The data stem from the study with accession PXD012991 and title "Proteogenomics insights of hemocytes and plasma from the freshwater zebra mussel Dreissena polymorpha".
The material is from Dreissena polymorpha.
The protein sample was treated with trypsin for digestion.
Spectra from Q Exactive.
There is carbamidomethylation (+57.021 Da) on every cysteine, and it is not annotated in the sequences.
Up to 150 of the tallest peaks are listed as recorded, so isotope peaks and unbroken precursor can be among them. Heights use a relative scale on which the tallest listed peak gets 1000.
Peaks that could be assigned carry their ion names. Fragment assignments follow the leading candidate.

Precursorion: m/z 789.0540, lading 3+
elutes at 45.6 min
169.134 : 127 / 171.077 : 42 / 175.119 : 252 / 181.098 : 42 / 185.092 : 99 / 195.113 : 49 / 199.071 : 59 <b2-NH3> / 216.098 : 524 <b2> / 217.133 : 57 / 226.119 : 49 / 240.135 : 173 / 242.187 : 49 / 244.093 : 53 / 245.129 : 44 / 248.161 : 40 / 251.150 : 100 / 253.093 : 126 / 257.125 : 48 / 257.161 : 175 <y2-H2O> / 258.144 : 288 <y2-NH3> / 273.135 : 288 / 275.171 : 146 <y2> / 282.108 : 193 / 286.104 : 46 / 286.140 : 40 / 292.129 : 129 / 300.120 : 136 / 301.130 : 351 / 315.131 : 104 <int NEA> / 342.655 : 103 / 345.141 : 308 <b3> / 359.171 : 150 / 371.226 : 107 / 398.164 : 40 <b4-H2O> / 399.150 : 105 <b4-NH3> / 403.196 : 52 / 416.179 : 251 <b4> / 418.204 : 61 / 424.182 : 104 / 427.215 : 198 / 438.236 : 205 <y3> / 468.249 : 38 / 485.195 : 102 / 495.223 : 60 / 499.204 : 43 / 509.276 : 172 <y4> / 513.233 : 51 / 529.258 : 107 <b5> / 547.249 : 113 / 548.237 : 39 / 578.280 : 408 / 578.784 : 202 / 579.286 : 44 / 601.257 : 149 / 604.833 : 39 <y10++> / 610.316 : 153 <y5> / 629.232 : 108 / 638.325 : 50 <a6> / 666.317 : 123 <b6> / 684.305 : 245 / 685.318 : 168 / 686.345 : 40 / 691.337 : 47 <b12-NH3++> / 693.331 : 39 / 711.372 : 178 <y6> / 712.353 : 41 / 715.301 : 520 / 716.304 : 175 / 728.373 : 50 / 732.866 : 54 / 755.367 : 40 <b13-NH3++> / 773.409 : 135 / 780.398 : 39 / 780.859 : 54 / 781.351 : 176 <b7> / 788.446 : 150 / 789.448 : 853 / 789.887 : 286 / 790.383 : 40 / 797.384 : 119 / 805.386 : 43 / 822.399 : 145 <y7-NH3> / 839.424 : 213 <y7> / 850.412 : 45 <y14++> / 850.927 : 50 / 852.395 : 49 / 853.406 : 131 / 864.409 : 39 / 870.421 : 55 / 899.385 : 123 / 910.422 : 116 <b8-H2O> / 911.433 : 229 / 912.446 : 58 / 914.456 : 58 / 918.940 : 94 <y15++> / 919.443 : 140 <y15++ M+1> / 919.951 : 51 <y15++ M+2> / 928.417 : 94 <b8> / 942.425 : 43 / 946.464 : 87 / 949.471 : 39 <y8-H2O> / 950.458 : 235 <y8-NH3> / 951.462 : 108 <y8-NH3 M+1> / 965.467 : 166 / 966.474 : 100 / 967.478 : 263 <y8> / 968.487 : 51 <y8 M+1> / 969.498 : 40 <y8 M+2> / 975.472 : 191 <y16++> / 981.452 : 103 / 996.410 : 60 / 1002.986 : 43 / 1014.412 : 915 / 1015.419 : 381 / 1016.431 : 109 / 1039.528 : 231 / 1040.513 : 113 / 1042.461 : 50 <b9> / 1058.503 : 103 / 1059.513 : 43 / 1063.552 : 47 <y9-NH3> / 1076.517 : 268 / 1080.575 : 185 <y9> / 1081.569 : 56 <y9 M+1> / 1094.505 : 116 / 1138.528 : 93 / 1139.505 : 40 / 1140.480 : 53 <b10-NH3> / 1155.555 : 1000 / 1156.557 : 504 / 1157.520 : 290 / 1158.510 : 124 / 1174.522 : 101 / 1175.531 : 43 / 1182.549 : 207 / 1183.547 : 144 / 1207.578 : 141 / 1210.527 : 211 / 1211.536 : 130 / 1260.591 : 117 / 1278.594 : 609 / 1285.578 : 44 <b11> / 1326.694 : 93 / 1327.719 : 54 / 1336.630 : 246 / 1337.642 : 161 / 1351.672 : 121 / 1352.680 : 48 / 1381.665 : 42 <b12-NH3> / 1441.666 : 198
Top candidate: TNEALHDFNDKLQQTTAYQK
P(correct): 0.99
Modifications: none
Elemental formula: C102H157N29O36
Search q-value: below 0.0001
Protein: Tumor protein D54 (DPMN_069809, A0A9D3Z1V7)
Protein's organism: Dreissena polymorpha
Measured neutral mass: 2364.140 Da